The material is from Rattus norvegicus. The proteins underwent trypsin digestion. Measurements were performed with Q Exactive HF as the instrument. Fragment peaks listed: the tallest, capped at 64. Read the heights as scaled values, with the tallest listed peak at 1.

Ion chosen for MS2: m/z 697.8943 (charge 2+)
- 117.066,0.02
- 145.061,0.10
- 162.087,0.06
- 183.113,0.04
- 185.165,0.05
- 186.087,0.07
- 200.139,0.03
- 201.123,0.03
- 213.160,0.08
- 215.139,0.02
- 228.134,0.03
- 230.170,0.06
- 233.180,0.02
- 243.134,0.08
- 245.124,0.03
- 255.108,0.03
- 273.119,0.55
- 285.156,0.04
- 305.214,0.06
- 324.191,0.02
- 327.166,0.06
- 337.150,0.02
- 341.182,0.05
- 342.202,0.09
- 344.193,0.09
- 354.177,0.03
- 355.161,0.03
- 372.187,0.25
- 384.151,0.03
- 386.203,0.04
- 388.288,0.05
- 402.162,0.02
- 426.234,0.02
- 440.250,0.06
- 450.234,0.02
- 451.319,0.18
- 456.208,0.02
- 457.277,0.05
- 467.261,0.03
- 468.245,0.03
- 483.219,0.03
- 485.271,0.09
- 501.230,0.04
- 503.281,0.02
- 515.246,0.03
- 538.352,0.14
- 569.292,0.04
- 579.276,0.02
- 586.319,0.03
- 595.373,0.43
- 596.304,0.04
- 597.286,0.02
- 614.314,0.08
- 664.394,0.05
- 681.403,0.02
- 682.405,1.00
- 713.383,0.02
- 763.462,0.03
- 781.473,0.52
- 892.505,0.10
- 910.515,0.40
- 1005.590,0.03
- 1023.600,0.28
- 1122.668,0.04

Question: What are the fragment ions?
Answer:
ion	m/z
a_2	117.066
b_2	145.061
internal VL-CO	185.165
internal GQ	186.087
internal QV-CO	200.139
internal VL	213.160
internal LE-CO	215.139
internal QV	228.134
internal LE	243.134
a_3	245.124
b_3-H2O	255.108
b_3	273.119
internal GQV	285.156
cleaved tag	305.214
internal VLE-H2O	324.191
internal VLE	342.202
a_4	344.193
b_4-H2O	354.177
b_4-NH3	355.161
b_4	372.187
y_1	451.319
a_5	457.277
b_5-H2O	467.261
b_5-NH3	468.245
b_5	485.271
y_2	538.352
a_6	586.319
y_3	595.373
b_6-H2O	596.304
b_6-NH3	597.286
b_6	614.314
y_4-H2O	664.394
y_4	682.405
b_7	713.383
y_5-H2O	763.462
y_5	781.473
y_6-H2O	892.505
y_6	910.515
y_7-H2O	1005.590
y_7	1023.600
y_8	1122.668

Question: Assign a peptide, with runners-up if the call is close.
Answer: SGQVLEVSGSK[+304.2071]
Match confidence: 0.99